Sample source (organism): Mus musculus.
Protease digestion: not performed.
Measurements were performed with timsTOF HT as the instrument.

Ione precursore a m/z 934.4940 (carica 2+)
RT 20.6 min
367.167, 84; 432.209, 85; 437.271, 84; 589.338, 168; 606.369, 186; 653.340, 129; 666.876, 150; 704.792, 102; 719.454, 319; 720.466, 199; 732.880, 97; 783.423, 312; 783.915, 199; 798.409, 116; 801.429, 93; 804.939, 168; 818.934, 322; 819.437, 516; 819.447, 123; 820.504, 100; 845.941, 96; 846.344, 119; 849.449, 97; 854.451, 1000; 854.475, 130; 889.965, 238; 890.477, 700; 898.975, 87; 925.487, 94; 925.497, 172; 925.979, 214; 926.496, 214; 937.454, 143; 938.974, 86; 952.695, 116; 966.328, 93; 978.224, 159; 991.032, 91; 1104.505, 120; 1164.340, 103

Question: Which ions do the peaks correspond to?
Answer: 432.209: y5, 849.449: y17++, 898.975: y18++ +V, 606.369: b6, 719.454: b7 +L, 820.504: b8 +T, 589.338: b11++ +IDE, 783.423: b15++, 818.934: b16++ +A, 854.451: b17++ +A, 889.965: b18++ +A, 890.477: y18-NH3++, 845.941: b17-NH3++, 925.487: precursor-H2O++, 925.979: precursor-NH3++, 819.437: b16++ isotope

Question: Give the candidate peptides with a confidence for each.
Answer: AVHKAVLTIDETGTEAAAA
Estimated probability: 99%

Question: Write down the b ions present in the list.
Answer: b6, b7, b8, b11, b15, b16, b17 and b18.